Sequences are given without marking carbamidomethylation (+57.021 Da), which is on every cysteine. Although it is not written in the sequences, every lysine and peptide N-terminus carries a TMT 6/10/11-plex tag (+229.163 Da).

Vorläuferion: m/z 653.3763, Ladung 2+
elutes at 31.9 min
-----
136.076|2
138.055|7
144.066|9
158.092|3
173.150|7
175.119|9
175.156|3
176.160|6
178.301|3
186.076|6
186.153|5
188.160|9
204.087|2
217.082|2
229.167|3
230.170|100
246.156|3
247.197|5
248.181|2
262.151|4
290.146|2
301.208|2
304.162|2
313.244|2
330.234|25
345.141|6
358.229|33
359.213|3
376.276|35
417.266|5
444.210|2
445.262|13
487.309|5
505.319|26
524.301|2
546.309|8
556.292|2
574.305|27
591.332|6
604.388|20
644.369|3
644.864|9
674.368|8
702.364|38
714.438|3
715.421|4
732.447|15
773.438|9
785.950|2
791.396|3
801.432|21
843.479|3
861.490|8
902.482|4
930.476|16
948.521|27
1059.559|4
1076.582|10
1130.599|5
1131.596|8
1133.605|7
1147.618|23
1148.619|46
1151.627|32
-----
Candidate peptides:
- QSEQVEK	0.99
Modified residues: only the fixed ones; Chemical formula: C50[13C]8H98N12[15N]2O19; Calculated monoisotopic mass: 1304.7342 Da; Error: +3.0 ppm; Backbone bonds with an ion: 6 of 6; Source protein: Clathrin light chain B (Cltb, Q6IRU5); Organism: Mus musculus; Order taken from the database: none
Matched peaks:
y1 +K 376.28
y2 +E 505.32
y3 +V 604.39
y4 +Q 732.45
y5 +E 861.49
y6 +S 948.52
b1 +Q 358.23
b2 +S 445.26
b3 +E 574.31
b4 +Q 702.36
b5 +V 801.43
b6 +E 930.48
y2-H2O 487.31
y4-H2O 714.44
y4-NH3 715.42
y5-H2O 843.48
b3-H2O 556.29
a1 330.23
a2 417.27
a3 546.31
a4 674.37
a5 773.44
a6 902.48
p-H2O^2 644.37
p-NH3^2 644.86
internal SE 217.08
internal SEQ 345.14
internal SEQV 444.21
cleaved tag 230.17

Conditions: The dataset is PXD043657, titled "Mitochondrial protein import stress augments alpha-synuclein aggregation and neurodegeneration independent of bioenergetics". Organism: Mus musculus. Conditions of this sample: material: spinal cord, Triton X-100 insoluble fraction; extract: 0.5% Triton X-100 insoluble fraction. Enzyme: trypsin. Spectrometer: Orbitrap Fusion Lumos.